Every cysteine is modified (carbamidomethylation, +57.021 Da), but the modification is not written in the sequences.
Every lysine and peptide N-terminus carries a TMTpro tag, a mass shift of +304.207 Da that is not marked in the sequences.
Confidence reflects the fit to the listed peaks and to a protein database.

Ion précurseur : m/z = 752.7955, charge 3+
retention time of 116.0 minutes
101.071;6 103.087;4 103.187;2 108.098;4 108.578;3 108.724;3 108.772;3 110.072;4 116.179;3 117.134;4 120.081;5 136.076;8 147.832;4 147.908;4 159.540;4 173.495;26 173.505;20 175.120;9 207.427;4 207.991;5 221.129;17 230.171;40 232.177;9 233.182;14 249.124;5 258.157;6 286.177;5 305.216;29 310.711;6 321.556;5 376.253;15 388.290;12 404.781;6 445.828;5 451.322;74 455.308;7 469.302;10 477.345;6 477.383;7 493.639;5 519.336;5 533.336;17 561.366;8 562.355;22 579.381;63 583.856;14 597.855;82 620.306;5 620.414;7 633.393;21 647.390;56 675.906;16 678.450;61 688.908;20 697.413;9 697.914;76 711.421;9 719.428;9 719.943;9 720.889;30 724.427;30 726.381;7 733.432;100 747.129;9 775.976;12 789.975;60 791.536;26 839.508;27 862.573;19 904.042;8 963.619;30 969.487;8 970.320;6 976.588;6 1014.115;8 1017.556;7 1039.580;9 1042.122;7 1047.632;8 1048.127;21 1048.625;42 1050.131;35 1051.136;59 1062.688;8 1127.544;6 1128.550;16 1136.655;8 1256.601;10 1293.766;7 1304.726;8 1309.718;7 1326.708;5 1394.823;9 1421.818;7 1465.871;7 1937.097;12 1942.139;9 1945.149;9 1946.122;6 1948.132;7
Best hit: AKEQEVTALVQK
How sure: confident, 99%
Competing matches: nothing close
Chemical formula: C82[13C]21H177N19[15N]6O29 | Calculated mass: 2255.3671 Da | Precursor error: -1.1 ppm | Intensity explained: 56% | Protein: Ankycorbin (Rai14, Q9EP71) | Position in protein: 843-854 | Species: Mus musculus | Measured neutral mass: 2255.365 Da | Residues whose order the peaks leave open: none
Matched peaks: 101.071 = imm Q, 286.177 = internal TAL, 305.216 = tag ion, 376.253 = b1, 404.781 = b2^2, 451.322 = y1, 469.302 = b3^2, 533.336 = b4^2, 562.355 = y2-NH3, 579.381 = y2, 597.855 = b5^2, 647.390 = b6^2, 678.450 = y3, 688.908 = b7-H2O^2, 697.914 = b7^2, 724.427 = b8-H2O^2, 733.432 = b8^2, 747.129 = parent-NH3^3, 789.975 = b9^2, 791.536 = y4, 839.508 = b10^2, 862.573 = y5, 963.619 = y6, 1048.625 = b4-NH3, 1062.688 = y7, 1293.766 = b6, 1394.823 = b7, 1465.871 = b8

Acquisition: Source organism: Mus musculus. Proteolytic enzyme: trypsin. Acquired on Orbitrap Fusion with HCD.